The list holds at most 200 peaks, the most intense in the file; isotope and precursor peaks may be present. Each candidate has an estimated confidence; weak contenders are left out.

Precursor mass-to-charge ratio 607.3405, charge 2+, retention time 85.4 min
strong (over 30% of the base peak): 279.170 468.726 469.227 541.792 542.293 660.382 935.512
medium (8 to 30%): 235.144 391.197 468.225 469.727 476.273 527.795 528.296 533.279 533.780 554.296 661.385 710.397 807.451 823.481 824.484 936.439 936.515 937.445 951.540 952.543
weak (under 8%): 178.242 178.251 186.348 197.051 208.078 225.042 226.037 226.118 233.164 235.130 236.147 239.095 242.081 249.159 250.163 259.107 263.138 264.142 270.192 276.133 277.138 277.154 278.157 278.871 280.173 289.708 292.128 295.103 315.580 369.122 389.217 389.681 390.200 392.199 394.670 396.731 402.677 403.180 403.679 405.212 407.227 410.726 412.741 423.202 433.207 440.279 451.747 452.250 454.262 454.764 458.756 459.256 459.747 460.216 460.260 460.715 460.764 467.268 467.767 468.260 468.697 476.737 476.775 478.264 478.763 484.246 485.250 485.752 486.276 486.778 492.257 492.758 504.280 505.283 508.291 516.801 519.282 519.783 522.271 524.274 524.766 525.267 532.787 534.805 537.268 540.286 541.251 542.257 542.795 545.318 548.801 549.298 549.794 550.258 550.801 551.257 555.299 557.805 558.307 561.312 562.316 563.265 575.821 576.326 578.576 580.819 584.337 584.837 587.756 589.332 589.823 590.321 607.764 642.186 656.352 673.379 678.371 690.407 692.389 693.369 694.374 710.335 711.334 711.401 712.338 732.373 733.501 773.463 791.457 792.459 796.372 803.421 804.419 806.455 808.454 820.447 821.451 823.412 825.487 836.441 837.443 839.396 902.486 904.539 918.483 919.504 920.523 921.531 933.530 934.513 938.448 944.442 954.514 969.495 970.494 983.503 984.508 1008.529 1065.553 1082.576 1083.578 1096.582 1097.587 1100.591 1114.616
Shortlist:
#1 VYQLRFQFL, 0.99
PTMs: none
Molecular formula: C60H88N14O13
Error: +0.8 ppm
Explained intensity: 61%
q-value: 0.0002
From protein: DNA-directed RNA polymerase I subunit RPA1 (POLR1A, O95602)
Species: Homo sapiens
Stretches of unproven order: none
Peak labels: 541.792 [b8²⁺] | 935.512 [b7] | 660.382 [b5] | 542.293 [b8²⁺ isotope] | 279.170 [y2] | 951.540 [y7] | 823.481 [y6] | 533.279 [b8-NH3²⁺] | 936.515 [b7 isotope] | 710.397 [y5] | 807.451 [b6] | 554.296 [y4] | 952.543 [y7 isotope] | 391.197 [b3] | 533.780 [b8-NH3²⁺ isotope] | 661.385 [b5 isotope] | 476.273 [y7²⁺] | 824.484 [y6 isotope] | 235.144 [a2] | 276.133 [FQ internal] | 263.138 [b2] | 808.454 [b6 isotope] | 1082.576 [b8] | 934.513 [y7-NH3] | 557.805 [y8²⁺] | 504.280 [b4] | 711.401 [y5 isotope] | 532.787 [b8-H2O²⁺] | 468.260 [b7²⁺] | 555.299 [y4 isotope] | 423.202 [FQF internal] | 918.483 [b7-NH3] | 476.775 [y7²⁺ isotope] | 1083.578 [b8 isotope] | 389.217 [y3-H2O] | 806.455 [y6-NH3] | 693.369 [y5-NH3] | 292.128 [YQ internal] | 561.312 [YQLR internal] | 280.173 [y2 isotope] | 407.227 [y3] | 459.747 [b7-NH3²⁺] | 558.307 [y8²⁺ isotope] | 392.199 [b3 isotope] | 537.268 [y4-NH3] | 505.283 [b4 isotope] | 236.147 [a2 isotope] | 542.795 [b8²⁺ 2nd isotope] | 390.200 [y3-NH3] | 277.138 [FQ internal isotope] | 405.212 [YQL internal] | 694.374 [y5-NH3 isotope] | 562.316 [YQLR internal isotope] | 545.318 [QLRF internal] | 1065.553 [b8-NH3] | 264.142 [b2 isotope] | 825.487 [y6 2nd isotope] | 270.192 [LR internal]

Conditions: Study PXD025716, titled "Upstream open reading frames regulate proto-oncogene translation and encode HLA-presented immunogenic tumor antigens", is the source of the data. Species: Homo sapiens. Recorded for this sample: material: CD34-enriched hematopoietic progenitor cells from mobilized blood; clinical group: benign (no hematological malignancy); extract: HLA class I peptides (W6/32 immunoaffinity); method: nano-LC-MS/MS, Orbitrap Fusion Lumos, CID, positive. Keep in mind that nobody digested this sample with a protease before measuring it. Fragmentation mode: CID.